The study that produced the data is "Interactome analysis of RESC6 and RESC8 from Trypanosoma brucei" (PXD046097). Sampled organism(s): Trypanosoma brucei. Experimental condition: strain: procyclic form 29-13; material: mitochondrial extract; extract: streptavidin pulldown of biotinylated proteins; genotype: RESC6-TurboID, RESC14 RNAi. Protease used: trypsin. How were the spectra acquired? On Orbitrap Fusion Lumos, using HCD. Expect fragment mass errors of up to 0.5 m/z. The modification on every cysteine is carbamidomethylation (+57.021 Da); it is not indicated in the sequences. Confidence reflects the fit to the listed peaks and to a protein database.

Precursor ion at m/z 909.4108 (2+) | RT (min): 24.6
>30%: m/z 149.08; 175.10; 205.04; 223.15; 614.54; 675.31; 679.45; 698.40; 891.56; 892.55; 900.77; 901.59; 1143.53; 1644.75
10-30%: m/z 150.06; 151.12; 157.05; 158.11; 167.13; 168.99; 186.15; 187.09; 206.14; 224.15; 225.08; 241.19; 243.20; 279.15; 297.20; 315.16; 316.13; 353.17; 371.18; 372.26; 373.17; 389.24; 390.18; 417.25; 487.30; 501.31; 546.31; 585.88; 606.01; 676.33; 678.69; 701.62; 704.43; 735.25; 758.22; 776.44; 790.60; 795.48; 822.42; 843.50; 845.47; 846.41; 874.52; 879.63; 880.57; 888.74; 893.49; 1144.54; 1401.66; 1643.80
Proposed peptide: GQFEEGHSRDEELER (high, 99%)
Mods: none | Monoisotopic mass: 1816.7976 Da | Explained intensity: 36% | Source protein: Enoyl-CoA hydratase/isomerase domain-containing protein (Tb11.01.1910, Q383R4) | Protein positions: 1140-1154 | Observed mass: 1816.807 Da
Marked peaks:
175.10	y1 +R
417.25	y3 +LE
546.31	y4 +E
675.31	y5 +E
585.88	y9++
614.54	y10++ +G
186.15	b2 +GQ
1143.53	b10
1401.66	b12 +EE
1643.80	b14 +LE
822.42	b14++
157.05	y1-H2O
168.99	b2-NH3
315.16	b3-H2O
316.13	b3-NH3
158.11	a2 or y1-NH3
900.77	precursor-H2O++
676.33	y5 M+1
1144.54	b10 M+1
1644.75	b14 M+1